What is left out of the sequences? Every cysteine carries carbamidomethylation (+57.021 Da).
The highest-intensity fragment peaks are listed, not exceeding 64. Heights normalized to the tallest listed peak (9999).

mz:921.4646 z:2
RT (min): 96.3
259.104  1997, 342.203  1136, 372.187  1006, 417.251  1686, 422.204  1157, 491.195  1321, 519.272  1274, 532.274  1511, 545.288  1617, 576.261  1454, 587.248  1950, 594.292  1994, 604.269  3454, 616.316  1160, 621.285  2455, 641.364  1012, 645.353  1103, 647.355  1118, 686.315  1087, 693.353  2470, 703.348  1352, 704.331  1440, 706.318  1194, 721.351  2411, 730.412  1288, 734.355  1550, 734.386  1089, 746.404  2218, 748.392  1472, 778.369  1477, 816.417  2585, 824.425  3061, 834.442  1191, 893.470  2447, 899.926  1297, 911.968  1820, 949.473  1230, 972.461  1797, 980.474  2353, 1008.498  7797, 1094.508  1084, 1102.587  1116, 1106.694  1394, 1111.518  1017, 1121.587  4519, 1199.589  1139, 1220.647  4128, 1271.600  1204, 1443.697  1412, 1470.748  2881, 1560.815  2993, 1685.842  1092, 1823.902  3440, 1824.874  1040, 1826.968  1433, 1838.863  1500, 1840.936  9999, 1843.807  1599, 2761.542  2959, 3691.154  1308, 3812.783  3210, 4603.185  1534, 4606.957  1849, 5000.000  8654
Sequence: SNGLSYVIDFTLDEIR 99%
Elemental formula: C82H128N20O28 | Monoisotopic mass: 1840.9207 Da | Source protein: glycerophosphodiester phosphodiesterase (XAT740_LOCUS41420, A0A815V5W7) | Observed mass: 1840.915 Da | Residues whose order the peaks leave open: S1-G3, S5-Y6, E14-R16
Annotation: y8 (1008.498), y9 (1121.587), y10 (1220.647), b6-18 (604.269), y12 (1470.748), b8-18 (816.417), a7 (693.353), y7 (893.470), b7 (721.351), y6 (746.404), b3 (259.104), y3 (417.251), y4 (532.274), b7-17 (704.331), b7-18 (703.348), b9 (949.473), b8 (834.442), y5 (645.353), b4 (372.187)

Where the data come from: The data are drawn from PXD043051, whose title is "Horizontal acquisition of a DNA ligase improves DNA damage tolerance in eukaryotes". Derived from Adineta vaga. The sample: material: whole animal soluble protein extract. Digested with trypsin. Analysis was carried out on timsTOF Pro.